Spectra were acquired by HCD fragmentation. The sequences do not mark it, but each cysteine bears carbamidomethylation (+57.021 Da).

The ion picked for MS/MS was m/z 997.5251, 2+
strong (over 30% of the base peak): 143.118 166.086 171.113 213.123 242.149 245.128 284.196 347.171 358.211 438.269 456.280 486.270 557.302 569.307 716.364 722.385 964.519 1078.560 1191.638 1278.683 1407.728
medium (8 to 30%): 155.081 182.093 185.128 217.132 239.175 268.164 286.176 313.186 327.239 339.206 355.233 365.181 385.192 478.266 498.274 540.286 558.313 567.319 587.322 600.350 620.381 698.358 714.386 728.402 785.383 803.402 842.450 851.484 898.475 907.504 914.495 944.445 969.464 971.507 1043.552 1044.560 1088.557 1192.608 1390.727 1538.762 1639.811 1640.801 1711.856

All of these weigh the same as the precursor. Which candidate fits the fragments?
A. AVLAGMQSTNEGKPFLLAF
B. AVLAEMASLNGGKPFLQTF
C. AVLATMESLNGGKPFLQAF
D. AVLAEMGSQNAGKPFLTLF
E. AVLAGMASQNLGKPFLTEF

Choice C (AVLATMESLNGGKPFLQAF).

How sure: firm, 99%
Peaks accounted for: 166.09 [y1], 365.18 [y3], 478.27 [y4], 722.39 [y6], 907.50 [y8], 964.52 [y9], 1078.56 [y10], 1191.64 [y11], 1278.68 [y12], 1407.73 [y13], 1538.76 [y14], 1639.81 [y15], 171.11 [b2], 284.20 [b3], 355.23 [b4], 456.28 [b5], 587.32 [b6], 716.36 [b7], 803.40 [b8], 347.17 [y3-H2O], 438.27 [b5-H2O], 569.31 [b6-H2O], 698.36 [b7-H2O], 785.38 [b8-H2O], 898.48 [b9-H2O], 143.12 [a2], 327.24 [a4], 185.13 [internal LA], 217.13 [internal PF-CO], 242.15 [internal LQ], 245.13 [internal PF], 268.16 [internal LAT-H2O], 286.18 [internal LAT], 313.19 [internal LQA], 358.21 [internal PFL], 486.27 [internal PFLQ], 1640.80 [y15 iso1]